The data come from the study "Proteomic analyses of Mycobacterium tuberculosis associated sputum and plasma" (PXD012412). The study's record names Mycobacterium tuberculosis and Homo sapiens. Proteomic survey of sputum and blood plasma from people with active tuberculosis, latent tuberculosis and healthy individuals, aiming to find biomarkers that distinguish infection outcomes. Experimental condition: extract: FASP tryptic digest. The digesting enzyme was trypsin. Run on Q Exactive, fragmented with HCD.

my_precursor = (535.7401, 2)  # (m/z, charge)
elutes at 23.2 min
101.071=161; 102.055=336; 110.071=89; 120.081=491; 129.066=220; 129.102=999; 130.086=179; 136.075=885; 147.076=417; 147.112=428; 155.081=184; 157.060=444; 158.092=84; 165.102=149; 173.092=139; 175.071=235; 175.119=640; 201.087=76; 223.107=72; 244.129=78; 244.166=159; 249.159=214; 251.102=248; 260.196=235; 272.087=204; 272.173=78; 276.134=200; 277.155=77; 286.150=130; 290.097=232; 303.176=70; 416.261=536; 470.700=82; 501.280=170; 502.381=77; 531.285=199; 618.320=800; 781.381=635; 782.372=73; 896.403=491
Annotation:
175.119 → y(1)+ +R
303.176 → y(2)+ +Q
416.261 → y(3)+ +L
531.285 → y(4)+ +D
618.320 → y(5)+ +S
781.381 → y(6)+ +Y
896.403 → y(7)+ +D
175.071 → b(2)+ +SS
290.097 → b(3)+ +D
158.092 → y(1)-NH3+
286.150 → y(2)-NH3+
157.060 → b(2)-H2O+
272.087 → b(3)-H2O+
147.076 → a(2)+
223.107 → int. YS-CO
251.102 → int. YS
101.071 → imm(Q)
136.075 → imm(Y)
Candidate: SSDYSDLQR (confidence 0.99)
Calculated mass: 1069.4676 Da
Error: -1.8 ppm
Share of listed intensity explained: 58%
Backbone bonds with an ion: 7 of 8
Protein match: Vasodilator-stimulated phosphoprotein (VASP, P50552)
Protein positions: 338-346
Measured neutral mass: 1069.466 Da